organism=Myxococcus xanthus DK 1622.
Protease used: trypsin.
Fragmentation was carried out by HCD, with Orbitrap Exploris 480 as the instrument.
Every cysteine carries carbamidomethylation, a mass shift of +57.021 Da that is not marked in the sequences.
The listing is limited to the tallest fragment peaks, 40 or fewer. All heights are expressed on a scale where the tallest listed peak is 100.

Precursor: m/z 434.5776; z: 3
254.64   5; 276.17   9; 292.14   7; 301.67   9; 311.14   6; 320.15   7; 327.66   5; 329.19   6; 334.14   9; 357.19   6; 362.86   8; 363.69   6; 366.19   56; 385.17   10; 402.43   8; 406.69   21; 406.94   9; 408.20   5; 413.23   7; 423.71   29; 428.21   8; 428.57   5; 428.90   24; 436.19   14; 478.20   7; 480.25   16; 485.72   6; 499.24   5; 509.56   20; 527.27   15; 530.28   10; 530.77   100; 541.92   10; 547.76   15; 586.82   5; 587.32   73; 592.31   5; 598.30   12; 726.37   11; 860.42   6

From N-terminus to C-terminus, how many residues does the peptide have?
The peptide has 11 residues.

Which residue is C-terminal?
Residue: arginine (R).

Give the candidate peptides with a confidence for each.
KITIN[+0.9840]EGDRVR (0.99)

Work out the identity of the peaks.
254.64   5 unassigned; 276.17   9 unassigned; 292.14   7 unassigned; 301.67   9 y5^2; 311.14   6 unassigned; 320.15   7 unassigned; 327.66   5 unassigned; 329.19   6 unassigned; 334.14   9 unassigned; 357.19   6 y6-H2O^2; 362.86   8 unassigned; 363.69   6 unassigned; 366.19   56 y6^2; 385.17   10 unassigned; 402.43   8 unassigned; 406.69   21 unassigned; 406.94   9 unassigned; 408.20   5 unassigned; 413.23   7 unassigned; 423.71   29 y7^2; 428.21   8 b8-NH3^2; 428.57   5 unassigned; 428.90   24 parent-NH3^3; 436.19   14 unassigned; 478.20   7 unassigned; 480.25   16 y8^2; 485.72   6 unassigned; 499.24   5 unassigned; 509.56   20 unassigned; 527.27   15 unassigned; 530.28   10 unassigned; 530.77   100 y9^2; 541.92   10 unassigned; 547.76   15 unassigned; 586.82   5 unassigned; 587.32   73 y10^2; 592.31   5 unassigned; 598.30   12 unassigned; 726.37   11 unassigned; 860.42   6 unassigned

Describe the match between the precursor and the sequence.
From the calculated m/z, 434.5772, an error of +0.8 ppm follows.

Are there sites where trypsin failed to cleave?
missed=2; after K1 and R9.